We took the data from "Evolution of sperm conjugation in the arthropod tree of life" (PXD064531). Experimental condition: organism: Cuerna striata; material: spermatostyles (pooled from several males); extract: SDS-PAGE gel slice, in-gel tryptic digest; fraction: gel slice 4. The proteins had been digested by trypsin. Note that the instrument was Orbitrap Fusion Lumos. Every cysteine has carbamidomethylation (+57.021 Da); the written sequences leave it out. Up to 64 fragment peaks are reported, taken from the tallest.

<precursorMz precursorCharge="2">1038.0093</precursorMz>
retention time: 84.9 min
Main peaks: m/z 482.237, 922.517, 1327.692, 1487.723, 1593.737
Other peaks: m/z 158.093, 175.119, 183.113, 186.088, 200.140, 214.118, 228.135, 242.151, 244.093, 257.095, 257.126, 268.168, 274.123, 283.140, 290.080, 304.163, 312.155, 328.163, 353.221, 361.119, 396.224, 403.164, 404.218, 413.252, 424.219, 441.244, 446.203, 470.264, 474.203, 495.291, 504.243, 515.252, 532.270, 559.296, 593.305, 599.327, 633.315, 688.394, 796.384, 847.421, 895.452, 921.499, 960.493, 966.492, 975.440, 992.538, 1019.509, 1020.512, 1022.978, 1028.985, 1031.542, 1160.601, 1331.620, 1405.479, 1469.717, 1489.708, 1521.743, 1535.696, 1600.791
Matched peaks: 404.218 is y4; 532.270 is y5 +Q; 633.315 is y6 +T; 796.384 is y7 +Y; 895.452 is y8 +V; 966.492 is y9 +A; 1331.620 is y12 +DSY; 1535.696 is y14 +GF; 214.118 is b3 +AAA; 328.163 is b4 +N; 441.244 is b5 +I; 200.140 is y2-H2O; 515.252 is y5-NH3; 424.219 is b5-NH3; 413.252 is a5; 1028.985 is precursor-H2O++
Possible peptides:
1. AAANIVGFDSYAVYTQGEAK: 99%
Modifications: none
Elemental formula: C93H139N23O31
Calculated monoisotopic mass: 2074.0007 Da
Error: +1.6 ppm
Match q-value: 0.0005
Protein: Uncharacterized protein (g.28463, A0A1B6EMM3)
Protein positions: 101-120
Neutral mass: 2074.004 Da
Order not shown by the fragments: G7-F8, D9-Y11, G17-K20